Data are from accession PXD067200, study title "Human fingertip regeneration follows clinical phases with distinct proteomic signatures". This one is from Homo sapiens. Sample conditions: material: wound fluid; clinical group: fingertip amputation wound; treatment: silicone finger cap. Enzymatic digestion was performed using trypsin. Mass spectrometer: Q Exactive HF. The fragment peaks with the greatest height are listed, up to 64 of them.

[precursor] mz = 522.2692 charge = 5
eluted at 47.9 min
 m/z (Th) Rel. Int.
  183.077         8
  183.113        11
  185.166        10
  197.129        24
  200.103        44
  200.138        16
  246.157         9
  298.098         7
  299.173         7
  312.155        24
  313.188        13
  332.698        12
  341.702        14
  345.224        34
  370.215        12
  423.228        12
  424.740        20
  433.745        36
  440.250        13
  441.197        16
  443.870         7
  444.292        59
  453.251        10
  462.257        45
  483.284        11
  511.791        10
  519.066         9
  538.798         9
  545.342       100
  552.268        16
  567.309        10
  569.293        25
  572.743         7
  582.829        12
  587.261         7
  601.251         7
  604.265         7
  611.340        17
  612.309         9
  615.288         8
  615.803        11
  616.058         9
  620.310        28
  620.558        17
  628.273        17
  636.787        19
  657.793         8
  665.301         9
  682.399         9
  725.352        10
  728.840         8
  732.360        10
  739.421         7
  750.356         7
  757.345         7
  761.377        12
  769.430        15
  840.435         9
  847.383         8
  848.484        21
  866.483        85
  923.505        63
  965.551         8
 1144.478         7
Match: KPVDEYK(cm)DC(cam)HLAQVPSHTVVAR (0.25)
Neutral mass: 2606.310 Da
Peak labels:
  246.157 y2
  345.224 y3
  444.292 y4
  545.342 y5
  682.399 y6
  341.702 y6²⁺
  769.430 y7
  866.483 y8
  433.745 y8²⁺
  965.551 y9
  483.284 y9²⁺
  582.829 y11²⁺
  440.250 b4
  569.293 b5
  732.360 b6
  332.698 y6-H2O²⁺
  424.740 y8-H2O²⁺
  538.798 y10-NH3²⁺
  423.228 b4-NH3
  552.268 b5-NH3
  197.129 PV internal
  200.103 AQ internal
  298.098 C(cam)H internal
  299.173 AQV internal
  312.155 PVD internal
  313.188 LAQ internal
  441.197 PVDE internal
  604.265 PVDEY internal